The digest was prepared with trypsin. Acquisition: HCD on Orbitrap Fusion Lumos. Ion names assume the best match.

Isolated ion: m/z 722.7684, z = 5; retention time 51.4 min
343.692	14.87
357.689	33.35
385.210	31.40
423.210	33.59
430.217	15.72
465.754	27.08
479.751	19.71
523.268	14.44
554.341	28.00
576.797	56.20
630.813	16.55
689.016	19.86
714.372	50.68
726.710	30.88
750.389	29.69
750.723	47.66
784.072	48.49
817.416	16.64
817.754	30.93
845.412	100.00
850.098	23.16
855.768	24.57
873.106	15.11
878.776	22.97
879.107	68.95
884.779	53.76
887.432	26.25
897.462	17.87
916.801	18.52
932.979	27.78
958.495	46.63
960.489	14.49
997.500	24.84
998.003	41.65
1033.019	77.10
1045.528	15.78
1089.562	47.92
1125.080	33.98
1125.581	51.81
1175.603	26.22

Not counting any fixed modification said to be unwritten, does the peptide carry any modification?
Yes. On the peptide: carbamidomethylation on C6.

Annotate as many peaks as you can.
| m/z | ion |
|---|---|
| 357.689 | b6++ |
| 385.210 | AIAE internal |
| 423.210 | b7++ |
| 479.751 | b8++ |
| 523.268 | b9++ |
| 554.341 | b5+ |
| 576.797 | y9++ |
| 630.813 | b11++ |
| 689.016 | y17+++ |
| 714.372 | b6+ |
| 726.710 | y18+++ |
| 750.389 | y19+++ |
| 750.723 | y19+++ isotope |
| 784.072 | y20+++ |
| 817.416 | a7+ |
| 817.754 | y21+++ |
| 845.412 | b7+ |
| 855.768 | y22+++ |
| 884.779 | y23+++ |
| 887.432 | y7+ |
| 897.462 | y14++ |
| 932.979 | y15++ |
| 958.495 | b8+ |
| 997.500 | y16++ |
| 998.003 | y16++ isotope |
| 1033.019 | y17++ |
| 1045.528 | b9+ |
| 1089.562 | y18++ |
| 1125.080 | y19++ |
| 1125.581 | y19++ isotope |
| 1175.603 | y20++ |

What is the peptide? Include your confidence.
VQRAVC[+57.0215]MLSNTTAIAEAWARLDHKFDLMYAK
Probability correct: 99%

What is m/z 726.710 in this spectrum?
At m/z 726.710: y18+++, corresponding to the last 18 residues (IAEAWARLDHKFDLMYAK), charge 3+.

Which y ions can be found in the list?
y7, y9, y14, y15, y16, y17, y18, y19, y20, y21, y22 and y23.